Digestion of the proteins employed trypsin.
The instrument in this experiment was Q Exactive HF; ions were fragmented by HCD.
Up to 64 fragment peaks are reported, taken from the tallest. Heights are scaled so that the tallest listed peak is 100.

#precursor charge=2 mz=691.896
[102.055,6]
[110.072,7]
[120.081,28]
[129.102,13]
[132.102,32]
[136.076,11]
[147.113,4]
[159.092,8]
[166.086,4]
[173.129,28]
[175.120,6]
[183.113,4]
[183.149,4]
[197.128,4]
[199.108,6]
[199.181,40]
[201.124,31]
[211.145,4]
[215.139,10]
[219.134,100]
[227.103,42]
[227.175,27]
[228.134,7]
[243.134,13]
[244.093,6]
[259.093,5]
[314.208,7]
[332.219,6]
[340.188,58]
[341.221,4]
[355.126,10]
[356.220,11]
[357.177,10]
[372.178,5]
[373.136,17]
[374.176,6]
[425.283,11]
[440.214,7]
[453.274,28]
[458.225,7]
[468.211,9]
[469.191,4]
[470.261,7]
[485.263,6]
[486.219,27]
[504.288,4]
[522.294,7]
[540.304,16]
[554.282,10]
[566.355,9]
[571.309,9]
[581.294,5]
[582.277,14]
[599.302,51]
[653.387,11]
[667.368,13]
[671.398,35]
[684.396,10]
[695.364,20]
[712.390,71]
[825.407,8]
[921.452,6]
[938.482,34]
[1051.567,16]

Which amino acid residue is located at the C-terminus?
Leucine or isoleucine (L/I)

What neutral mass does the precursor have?
First m/z − 1.00728, then × 2: 1381.777 Da.

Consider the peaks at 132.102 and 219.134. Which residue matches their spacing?
Peak-to-peak difference 87.032; matches serine (S), residue mass 87.032.

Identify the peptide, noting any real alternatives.
IIEENIPELLSL
Reliability: 99%

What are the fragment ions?
y1 at 132.10; y2 at 219.13; y3 at 332.22; y6 at 671.40; b2 at 227.18; b3 at 356.22; b4 at 485.26; b5 at 599.30; b6 at 712.39; b8 at 938.48; b9 at 1051.57; y2-H2O at 201.12; y3-H2O at 314.21; y6-H2O at 653.39; b5-H2O at 581.29; b5-NH3 at 582.28; b6-NH3 at 695.36; b8-NH3 at 921.45; a2 at 199.18; a5 at 571.31; a6 at 684.40; int IP-CO at 183.15; int PE-CO at 199.11; int IP at 211.15; int IE-CO at 215.14; int PE at 227.10; int NI at 228.13; int IE at 243.13; int EN at 244.09; int EE at 259.09; int IPE at 340.19; int EEN-H2O at 355.13; int ENI at 357.18; int IEE at 372.18; int EEN at 373.14; int IPEL at 453.27; int IEEN at 486.22; int PELLS at 540.30; imm(E) at 102.06

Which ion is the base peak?
For m/z 219.134, the assignment is y2: the last 2 residues (SL), charge 1+.

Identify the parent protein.
Nuclear RNA export factor 1 (NXF1, Q9UBU9), residues 259 to 270.

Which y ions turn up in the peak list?
y1, y2, y3 and y6.

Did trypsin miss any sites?
The peptide contains none.